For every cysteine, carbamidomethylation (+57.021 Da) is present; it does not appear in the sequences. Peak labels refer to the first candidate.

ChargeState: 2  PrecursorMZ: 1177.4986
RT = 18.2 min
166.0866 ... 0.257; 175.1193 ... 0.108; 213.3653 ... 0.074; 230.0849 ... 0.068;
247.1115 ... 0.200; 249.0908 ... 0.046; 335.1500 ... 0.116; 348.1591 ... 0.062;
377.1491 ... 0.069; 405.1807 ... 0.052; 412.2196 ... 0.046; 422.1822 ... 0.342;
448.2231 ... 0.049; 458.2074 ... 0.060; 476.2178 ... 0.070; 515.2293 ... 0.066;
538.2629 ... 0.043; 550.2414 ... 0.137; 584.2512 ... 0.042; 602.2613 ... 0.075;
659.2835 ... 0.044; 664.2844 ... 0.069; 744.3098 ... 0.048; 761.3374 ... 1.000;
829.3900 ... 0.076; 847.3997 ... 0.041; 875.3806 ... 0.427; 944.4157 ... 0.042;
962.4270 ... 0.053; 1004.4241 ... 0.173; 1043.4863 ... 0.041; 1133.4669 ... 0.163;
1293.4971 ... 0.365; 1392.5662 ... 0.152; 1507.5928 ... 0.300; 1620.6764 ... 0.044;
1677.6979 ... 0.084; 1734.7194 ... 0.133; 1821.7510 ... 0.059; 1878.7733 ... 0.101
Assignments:
175.1193 → y1 +R
335.1500 → y2 +C
422.1822 → y3 +S
550.2414 → y4 +Q
664.2844 → y5 +N
761.3374 → y6 +P
875.3806 → y7 +N
1004.4241 → y8 +E
1133.4669 → y9 +E
1293.4971 → y10 +C
1392.5662 → y11 +V
1507.5928 → y12 +D
1620.6764 → y13 +I
1677.6979 → y14 +G
1734.7194 → y15 +G
1821.7510 → y16 +S
1878.7733 → y17 +G
247.1115 → b2 +VM[+15.9949]
348.1591 → b3 +T
405.1807 → b4 +G
476.2178 → b5 +A
847.3997 → b10
962.4270 → b11 +D
744.3098 → y6-NH3
412.2196 → b5-CH4SO
458.2074 → b5-H2O
515.2293 → b6-H2O
602.2613 → b7-H2O
659.2835 → b8-H2O
829.3900 → b10-H2O
944.4157 → b11-H2O
1043.4863 → b12-H2O
448.2231 → a5
249.0908 → M[+15.9949]T internal
377.1491 → M[+15.9949]TGA internal
ID: VM[+15.9949]TGAGSGGIDVCEENPNQSCR
Probability correct: 99%
Modified residues: oxidation on M2 | Chemical formula: C90H148N30O38S3 | Monoisotopic mass: 2352.9733 Da | Intensity explained: 91% | Cleavages seen: 20 of 21 | Protein: Enhanced entry protein EnhA (C3928_04245, A0A0C9NYS4) | Residues: 81-102 | Protein's organism: Legionella pneumophila | Observed mass: 2352.983 Da

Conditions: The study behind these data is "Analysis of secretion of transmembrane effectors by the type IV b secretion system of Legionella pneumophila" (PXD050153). Species: Legionella pneumophila. Peptides were generated by digestion with trypsin. Instrument and fragmentation method: Q Exactive, HCD.